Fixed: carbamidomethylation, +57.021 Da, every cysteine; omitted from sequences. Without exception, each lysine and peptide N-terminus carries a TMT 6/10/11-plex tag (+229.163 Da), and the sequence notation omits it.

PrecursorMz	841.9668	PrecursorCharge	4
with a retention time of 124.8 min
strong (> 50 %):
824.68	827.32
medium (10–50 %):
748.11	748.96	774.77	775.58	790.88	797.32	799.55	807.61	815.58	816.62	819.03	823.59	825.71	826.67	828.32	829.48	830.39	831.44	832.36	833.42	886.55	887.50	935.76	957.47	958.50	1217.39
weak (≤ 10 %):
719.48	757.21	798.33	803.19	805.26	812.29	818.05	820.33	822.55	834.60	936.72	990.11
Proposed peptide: MGGEGLLPQNVGLLYVGGYERPFAQIK
Match probability: 90%
Modified residues: only the fixed ones | Elemental formula: C149[13C]8H248N36[15N]2O41S | Error: -1.1 ppm | Explained intensity: 8% | Bond coverage: 5 of 26 | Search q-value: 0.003 | Source protein: mRNA-capping enzyme (RNGTT, O60942) | Location: 476-502 | Protein's organism: Homo sapiens | Measured neutral mass: 3363.838 Da | Order not shown by the fragments: M1-L7, P8-L13, V16-R21, P22-K27
Assignments:
y(14)^2 935.76
b(7) 887.50
b(14)^2 805.26
b(15)^2 +Y 886.55
b(21)^2 1217.39

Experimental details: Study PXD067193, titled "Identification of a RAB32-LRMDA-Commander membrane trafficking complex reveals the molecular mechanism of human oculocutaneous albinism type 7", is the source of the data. Organism(s): Homo sapiens. Conditions of this sample: material: GFP-trap pulldown from cultured cells; treatment: GFP-trap pull-down; method: TMT 10plex, high-pH fractionated, SPS-MS3, Proteome Discoverer result file. Digestion enzyme: trypsin. Fragmentation was carried out by CID. The fragment scans are low resolution (about ±0.5 m/z).